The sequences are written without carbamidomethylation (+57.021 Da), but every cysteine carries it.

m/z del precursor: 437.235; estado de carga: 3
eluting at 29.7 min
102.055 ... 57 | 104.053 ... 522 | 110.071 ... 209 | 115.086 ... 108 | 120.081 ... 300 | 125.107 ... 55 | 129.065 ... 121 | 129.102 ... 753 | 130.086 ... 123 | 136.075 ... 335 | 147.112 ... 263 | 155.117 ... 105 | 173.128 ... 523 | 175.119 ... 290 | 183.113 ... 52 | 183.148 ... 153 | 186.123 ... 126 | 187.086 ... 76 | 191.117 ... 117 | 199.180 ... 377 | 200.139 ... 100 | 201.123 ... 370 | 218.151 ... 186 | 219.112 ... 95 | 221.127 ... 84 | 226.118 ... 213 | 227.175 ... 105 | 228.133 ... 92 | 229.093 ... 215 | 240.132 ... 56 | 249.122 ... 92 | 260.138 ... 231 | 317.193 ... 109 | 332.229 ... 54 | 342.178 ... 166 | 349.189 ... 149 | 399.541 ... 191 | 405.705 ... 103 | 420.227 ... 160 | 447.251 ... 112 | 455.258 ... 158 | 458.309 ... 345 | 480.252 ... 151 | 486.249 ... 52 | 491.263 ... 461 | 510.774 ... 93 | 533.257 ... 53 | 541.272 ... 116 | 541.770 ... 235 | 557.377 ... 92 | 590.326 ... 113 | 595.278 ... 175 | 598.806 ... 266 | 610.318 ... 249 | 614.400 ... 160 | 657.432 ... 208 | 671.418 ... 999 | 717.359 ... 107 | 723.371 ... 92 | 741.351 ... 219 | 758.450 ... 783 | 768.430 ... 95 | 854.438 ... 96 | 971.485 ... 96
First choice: LPQTFKDYAAR (secure)
PTMs: none
Molecular formula: C60H92N16O17
Monoisotopic mass: 1308.6826 Da
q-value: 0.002
Measured neutral mass: 1308.683 Da
Residues the ladder does not order: P2-Q3, T4-F5
Explained peaks: 120.081 imm(F), 136.075 imm(Y), 175.119 y1, 183.148 a2, 317.193 y3, 480.252 y4, 486.249 y8++, 541.272 y9-H2O++, 541.770 y9-NH3++, 595.278 y5, 598.806 y10++, 723.371 y6, 971.485 y8

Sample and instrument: The proteins were cleaved with trypsin.